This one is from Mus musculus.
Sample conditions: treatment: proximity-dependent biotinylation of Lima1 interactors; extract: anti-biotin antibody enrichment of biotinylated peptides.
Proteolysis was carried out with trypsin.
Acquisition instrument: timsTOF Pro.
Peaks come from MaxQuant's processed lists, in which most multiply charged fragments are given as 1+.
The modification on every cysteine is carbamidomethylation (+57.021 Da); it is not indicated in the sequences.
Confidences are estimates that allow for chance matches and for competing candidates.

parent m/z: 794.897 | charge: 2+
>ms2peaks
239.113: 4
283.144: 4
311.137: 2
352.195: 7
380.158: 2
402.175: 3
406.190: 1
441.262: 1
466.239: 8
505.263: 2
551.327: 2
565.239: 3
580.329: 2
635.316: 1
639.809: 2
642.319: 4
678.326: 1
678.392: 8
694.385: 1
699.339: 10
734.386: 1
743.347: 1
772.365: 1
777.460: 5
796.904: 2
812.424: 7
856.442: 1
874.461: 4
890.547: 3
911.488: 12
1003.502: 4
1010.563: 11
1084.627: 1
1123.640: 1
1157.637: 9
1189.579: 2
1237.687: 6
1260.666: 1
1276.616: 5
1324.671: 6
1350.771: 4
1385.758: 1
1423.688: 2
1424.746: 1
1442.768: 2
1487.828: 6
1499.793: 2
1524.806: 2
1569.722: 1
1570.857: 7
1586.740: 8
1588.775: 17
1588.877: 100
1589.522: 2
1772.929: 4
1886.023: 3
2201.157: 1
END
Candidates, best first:
* TYHYLYLAM[Oxidation]LER (good, 90%)
Calculated monoisotopic mass: 1587.7756 Da
Bonds covered: 5 of 11
Taxon: Mus musculus
Neutral mass: 1587.779 Da
Order not shown by the fragments: T1-Y2, Y6-L7, A8-R12
Peak identities:
- precursor, 1588.78
- y10, 1324.67
- b3, 402.18
- b4, 565.24
- b5, 678.33
- y10-CH4SO, 1260.67
- y5, 635.32